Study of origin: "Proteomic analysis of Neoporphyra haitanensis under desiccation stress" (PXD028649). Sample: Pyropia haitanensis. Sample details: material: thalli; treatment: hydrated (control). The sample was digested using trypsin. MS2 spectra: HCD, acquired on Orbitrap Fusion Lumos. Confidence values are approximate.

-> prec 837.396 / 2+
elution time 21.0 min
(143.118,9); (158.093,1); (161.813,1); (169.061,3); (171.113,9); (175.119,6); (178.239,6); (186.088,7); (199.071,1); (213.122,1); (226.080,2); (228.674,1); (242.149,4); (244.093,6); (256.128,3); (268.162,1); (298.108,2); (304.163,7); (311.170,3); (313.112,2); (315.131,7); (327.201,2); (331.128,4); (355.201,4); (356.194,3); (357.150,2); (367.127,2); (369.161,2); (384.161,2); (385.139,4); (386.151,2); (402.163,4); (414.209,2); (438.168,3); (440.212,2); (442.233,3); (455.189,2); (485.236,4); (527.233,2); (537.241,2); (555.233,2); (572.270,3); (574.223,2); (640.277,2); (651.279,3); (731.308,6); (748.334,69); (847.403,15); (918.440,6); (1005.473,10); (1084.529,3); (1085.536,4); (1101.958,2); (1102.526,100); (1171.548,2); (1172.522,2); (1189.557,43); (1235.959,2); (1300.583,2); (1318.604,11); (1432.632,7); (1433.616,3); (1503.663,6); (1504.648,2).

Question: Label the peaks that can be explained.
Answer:
* 175.12 = y1
* 304.16 = y2
* 651.28 = y5
* 748.33 = y6
* 847.40 = y7
* 918.44 = y8
* 1005.47 = y9
* 1102.53 = y10
* 1189.56 = y11
* 1318.60 = y12
* 1432.63 = y13
* 1503.66 = y14
* 171.11 = b2
* 242.15 = b3
* 356.19 = b4
* 485.24 = b5
* 572.27 = b6
* 158.09 = y1-NH3
* 731.31 = y6-NH3
* 1171.55 = y11-H2O
* 1172.52 = y11-NH3
* 1300.58 = y12-H2O
* 143.12 = a2
* 186.09 = internal AN
* 244.09 = internal NE
* 256.13 = internal PSA
* 315.13 = internal ANE
* 331.13 = internal NES
* 355.20 = internal PSAV
* 402.16 = internal ANES
* 574.22 = internal PSMEE

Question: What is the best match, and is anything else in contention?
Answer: AVANESPSAVPSMEER
Estimated confidence: 99%

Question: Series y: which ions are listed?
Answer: y1, y2, y5, y6, y7, y8, y9, y10, y11, y12, y13 and y14.

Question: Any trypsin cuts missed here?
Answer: No.

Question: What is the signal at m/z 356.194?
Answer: Ion b4 is the peak at m/z 356.194: the first 4 residues (AVAN), charge 1+.

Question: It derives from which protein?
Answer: Uncharacterized protein (I4F81_004533, A0ACC3BWP6, Pyropia yezoensis), residues 96 to 111.